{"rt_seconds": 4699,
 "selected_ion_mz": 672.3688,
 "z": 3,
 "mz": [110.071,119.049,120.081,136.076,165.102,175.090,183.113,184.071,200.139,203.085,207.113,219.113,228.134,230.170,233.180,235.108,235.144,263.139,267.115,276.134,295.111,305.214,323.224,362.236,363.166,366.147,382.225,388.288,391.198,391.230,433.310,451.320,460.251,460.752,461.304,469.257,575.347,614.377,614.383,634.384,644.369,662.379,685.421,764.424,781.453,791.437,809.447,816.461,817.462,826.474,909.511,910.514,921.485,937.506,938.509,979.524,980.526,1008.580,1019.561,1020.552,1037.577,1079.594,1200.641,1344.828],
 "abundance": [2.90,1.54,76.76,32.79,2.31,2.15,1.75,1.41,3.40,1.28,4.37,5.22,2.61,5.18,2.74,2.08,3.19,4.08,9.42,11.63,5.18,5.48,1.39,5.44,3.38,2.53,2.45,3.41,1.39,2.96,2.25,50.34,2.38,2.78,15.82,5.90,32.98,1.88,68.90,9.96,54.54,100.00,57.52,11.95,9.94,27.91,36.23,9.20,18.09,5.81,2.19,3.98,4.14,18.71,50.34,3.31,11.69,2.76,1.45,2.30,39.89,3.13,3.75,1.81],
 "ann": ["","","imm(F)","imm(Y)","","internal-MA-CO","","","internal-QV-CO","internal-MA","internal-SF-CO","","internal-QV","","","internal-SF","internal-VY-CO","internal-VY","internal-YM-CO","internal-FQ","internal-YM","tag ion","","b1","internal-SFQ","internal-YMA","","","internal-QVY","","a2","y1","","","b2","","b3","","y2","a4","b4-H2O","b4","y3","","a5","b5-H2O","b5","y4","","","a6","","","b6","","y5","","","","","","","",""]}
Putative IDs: {"[TMTpro]-GVNSFQVYMAYK[TMTpro]": "99%"}
Modifications: a TMTpro tag on the N-terminus and a TMTpro tag on K12 | Elemental formula: C81[13C]14H145N17[15N]4O24S | Monoisotopic mass: 2014.0843 Da | Error: +0.1 ppm | Share of listed intensity explained: 77% | Backbone bonds with an ion: 11 of 11 | Protein match: Dihydropyrimidinase-related protein 1 (Crmp1, Q62950) | Position in protein: 160-171 | Taxon: Rattus norvegicus | Measured neutral mass: 2014.085 Da | Stretches of unproven order: none

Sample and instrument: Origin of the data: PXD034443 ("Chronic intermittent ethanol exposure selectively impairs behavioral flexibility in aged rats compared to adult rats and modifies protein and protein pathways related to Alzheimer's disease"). The origin of the sample is Rattus norvegicus. Experimental condition: material: hippocampus; time: young adult (8 weeks old at start); tmt mix: ethanol gavage and water gavage rats; fraction: 16. The peptides result from digestion with trypsin. Spectra from Q Exactive HF.